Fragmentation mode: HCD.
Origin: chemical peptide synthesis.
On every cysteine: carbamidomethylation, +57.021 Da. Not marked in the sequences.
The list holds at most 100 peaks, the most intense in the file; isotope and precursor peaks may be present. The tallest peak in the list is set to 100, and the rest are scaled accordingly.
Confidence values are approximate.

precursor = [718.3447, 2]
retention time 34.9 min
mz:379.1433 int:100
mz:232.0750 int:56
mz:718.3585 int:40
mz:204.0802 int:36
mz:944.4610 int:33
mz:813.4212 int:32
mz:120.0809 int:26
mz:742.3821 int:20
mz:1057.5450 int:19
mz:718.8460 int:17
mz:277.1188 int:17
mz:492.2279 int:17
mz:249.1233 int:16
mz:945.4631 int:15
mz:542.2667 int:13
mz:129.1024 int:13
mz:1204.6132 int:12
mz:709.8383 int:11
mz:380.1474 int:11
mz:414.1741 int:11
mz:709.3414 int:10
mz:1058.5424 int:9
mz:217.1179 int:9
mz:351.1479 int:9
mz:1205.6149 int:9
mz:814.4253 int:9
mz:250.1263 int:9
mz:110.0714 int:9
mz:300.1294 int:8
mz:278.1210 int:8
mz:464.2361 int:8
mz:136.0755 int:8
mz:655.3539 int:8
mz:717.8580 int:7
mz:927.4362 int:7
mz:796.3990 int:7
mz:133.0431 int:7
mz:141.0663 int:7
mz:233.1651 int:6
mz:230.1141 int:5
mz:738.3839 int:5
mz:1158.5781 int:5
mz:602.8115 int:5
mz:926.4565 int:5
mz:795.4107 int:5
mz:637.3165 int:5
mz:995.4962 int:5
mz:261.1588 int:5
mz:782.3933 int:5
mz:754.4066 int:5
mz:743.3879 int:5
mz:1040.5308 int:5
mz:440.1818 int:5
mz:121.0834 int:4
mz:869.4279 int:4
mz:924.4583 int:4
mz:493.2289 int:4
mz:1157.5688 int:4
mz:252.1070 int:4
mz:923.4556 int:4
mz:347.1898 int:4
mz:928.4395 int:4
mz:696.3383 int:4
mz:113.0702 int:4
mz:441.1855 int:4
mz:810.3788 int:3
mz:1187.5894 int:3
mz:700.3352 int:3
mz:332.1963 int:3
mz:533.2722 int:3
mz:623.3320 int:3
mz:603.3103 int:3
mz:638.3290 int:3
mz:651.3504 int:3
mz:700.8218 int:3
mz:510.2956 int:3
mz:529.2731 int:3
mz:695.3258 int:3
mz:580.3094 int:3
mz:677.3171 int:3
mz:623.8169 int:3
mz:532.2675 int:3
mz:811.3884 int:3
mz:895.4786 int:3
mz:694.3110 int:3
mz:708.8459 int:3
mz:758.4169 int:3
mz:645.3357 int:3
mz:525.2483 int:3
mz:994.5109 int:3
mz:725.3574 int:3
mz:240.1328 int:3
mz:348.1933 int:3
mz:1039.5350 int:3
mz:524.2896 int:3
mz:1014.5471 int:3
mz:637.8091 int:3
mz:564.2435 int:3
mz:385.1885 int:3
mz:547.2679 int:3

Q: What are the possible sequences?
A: CAFLMASLKNHSG
Estimated confidence: 99%

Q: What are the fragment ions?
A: b(3) at 379.14, b(2) at 232.08, a(2) at 204.08, y(9) at 944.46, y(8) at 813.42, imm(F) at 120.08, y(7) at 742.38, y(10) at 1057.55, b(4) at 492.23, y(9) 13C at 945.46, y(5) at 542.27, y(11) at 1204.61, precursor-NH3++ at 709.84, b(3) 13C at 380.15, y(4) at 414.17, precursor-H2O++ at 709.34, y(10) 13C at 1058.54, a(3) at 351.15, y(11) 13C at 1205.61, y(8) 13C at 814.43, imm(H) at 110.07, y(3) at 300.13, a(4) at 464.24, y(6) at 655.35, y(9)-NH3 at 927.44, y(8)-NH3 at 796.40, a(1) at 133.04, FL-CO internal at 233.17, y(11)++ at 602.81, y(9)-H2O at 926.46, y(8)-H2O at 795.41, b(11)++ at 637.32, FL internal at 261.16, y(7) 13C at 743.39, imm(F) 13C at 121.08, b(4) 13C at 493.23, NH internal at 252.11, y(9)-NH3 13C at 928.44, y(11)-NH3 at 1187.59, AFL internal at 332.20, y(11)++ 13C at 603.31, y(12)++ at 638.33, y(10)++ at 529.27, b(6) at 694.31, y(7)-NH3 at 725.36, y(10)-H2O at 1039.54

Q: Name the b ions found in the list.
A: b2, b3, b4, b6 and b11.

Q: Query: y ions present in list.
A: y3, y4, y5, y6, y7, y8, y9, y10, y11 and y12.